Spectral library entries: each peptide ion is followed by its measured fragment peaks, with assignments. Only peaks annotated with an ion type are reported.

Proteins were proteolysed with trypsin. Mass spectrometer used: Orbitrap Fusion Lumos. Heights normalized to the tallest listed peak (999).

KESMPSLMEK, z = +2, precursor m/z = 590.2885
• 104.053 — 151 imm(M)
• 129.102 — 525 y1-18
• 130.086 — 256 y1-17
• 147.113 — 517 y1
• 240.134 — 181 b2-18
• 258.145 — 538 b2
• 276.155 — 505 y2
• 407.195 — 999 y3
• 643.273 — 238 b6-17
• 660.297 — 178 b6
ID confidence: 95%